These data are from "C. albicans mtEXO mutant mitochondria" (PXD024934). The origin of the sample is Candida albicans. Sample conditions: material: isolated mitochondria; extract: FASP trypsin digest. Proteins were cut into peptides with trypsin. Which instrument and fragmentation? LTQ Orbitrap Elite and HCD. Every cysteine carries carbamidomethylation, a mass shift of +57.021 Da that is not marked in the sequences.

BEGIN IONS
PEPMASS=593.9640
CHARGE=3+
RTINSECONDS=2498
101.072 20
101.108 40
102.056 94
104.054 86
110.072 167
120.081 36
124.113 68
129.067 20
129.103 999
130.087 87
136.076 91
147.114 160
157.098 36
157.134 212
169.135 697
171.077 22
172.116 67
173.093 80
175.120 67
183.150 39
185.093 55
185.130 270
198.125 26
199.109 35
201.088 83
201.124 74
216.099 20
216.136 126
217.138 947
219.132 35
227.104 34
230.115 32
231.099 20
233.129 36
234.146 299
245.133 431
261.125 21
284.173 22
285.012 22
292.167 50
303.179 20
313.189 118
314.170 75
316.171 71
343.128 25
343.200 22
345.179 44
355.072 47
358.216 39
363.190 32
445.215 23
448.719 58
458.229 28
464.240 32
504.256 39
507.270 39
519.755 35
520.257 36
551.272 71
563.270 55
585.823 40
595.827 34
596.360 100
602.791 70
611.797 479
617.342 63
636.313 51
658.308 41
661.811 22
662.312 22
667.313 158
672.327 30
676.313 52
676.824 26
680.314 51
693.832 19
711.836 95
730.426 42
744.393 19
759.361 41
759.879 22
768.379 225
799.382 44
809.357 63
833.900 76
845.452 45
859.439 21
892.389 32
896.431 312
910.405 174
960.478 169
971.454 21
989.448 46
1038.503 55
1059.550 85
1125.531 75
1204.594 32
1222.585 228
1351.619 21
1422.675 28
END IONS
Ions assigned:
y1-H2O	129.103
a2	217.138
y11 2+	611.797
b2	245.133
y2	234.146
int(LA)	185.130
y11	1222.585
y14 2+	768.379
int(LA-CO)	157.134
y8	910.405
y1	147.114
y12-H2O 2+	667.313
y2-H2O	216.136
int(PSK)	313.189
y13 2+	711.836
E immonium	102.056
y1-NH3	130.087
M immonium	104.054
int(AE)	201.088
y3-H2O 2+	173.093
y15 2+	833.900
int(LAE)	314.170
y10	1125.531
y5	551.272
int(MLA)	316.171
y11-H2O 2+	602.791
y7	809.357
int(PS)	185.093
y9	1038.503
y10 2+	563.270
y12 2+	676.313
y6	680.314
y3-H2O	345.179
K immonium	101.108
b3	358.216
y9 2+ iso1	520.257
int(PS-CO)	157.098
int(EP-CO)	199.109
y9 2+	519.755
int(EP)	227.104
y8-H2O	892.389
y4	464.240
y3	363.190
int(PSKTEE)	672.327
y13	1422.675
int(MLAE)	445.215
y12	1351.619
int(TE)	231.099
Proposed peptide: IMLAEPSKTEESTESK
Conf.: 99%
Could also be: -
PTMs: none
Formula: C74H126N18O30S
Monoisotopic mass: 1778.8608 Da
Bonds covered: 15 of 15
Taxon: Candida albicans